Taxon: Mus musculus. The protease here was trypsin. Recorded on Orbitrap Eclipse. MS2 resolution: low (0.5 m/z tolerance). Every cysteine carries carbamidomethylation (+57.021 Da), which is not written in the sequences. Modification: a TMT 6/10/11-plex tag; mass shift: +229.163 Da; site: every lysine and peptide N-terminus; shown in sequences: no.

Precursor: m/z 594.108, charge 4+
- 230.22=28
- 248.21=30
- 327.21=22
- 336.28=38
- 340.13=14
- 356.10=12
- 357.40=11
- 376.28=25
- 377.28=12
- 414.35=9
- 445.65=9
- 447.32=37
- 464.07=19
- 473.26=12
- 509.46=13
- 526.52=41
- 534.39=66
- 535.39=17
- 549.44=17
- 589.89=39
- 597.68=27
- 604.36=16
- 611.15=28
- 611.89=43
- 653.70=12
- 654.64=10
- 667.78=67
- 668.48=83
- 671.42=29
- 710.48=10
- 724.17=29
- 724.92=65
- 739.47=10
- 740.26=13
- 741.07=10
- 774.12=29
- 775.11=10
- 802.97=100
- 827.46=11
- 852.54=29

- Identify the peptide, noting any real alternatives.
  FSDKDGLLIVGVHSAK [99%]

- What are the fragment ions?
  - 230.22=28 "?"
- 248.21=30 "?"
- 327.21=22 "?"
- 336.28=38 "y4²⁺"
- 340.13=14 "?"
- 356.10=12 "?"
- 357.40=11 "?"
- 376.28=25 "y1"
- 377.28=12 "?"
- 414.35=9 "y6²⁺"
- 445.65=9 "?"
- 447.32=37 "y2"
- 464.07=19 "?"
- 473.26=12 "?"
- 509.46=13 "?"
- 526.52=41 "b5²⁺"
- 534.39=66 "y3"
- 535.39=17 "y3 iso1"
- 549.44=17 "?"
- 589.89=39 "precursor-H2O⁴⁺"
- 597.68=27 "?"
- 604.36=16 "?"
- 611.15=28 "?"
- 611.89=43 "?"
- 653.70=12 "?"
- 654.64=10 "?"
- 667.78=67 "b8²⁺"
- 668.48=83 "?"
- 671.42=29 "y4"
- 710.48=10 "y12-H2O²⁺"
- 724.17=29 "?"
- 724.92=65 "b9²⁺"
- 739.47=10 "?"
- 740.26=13 "?"
- 741.07=10 "?"
- 774.12=29 "b10²⁺"
- 775.11=10 "?"
- 802.97=100 "b11²⁺"
- 827.46=11 "y6"
- 852.54=29 "?"

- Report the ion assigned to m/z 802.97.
  mz=802.97; ion=b11²⁺; description=the first 11 residues (FSDKDGLLIVG), charge 2+

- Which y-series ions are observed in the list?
  y1, y2, y3, y4 and y6.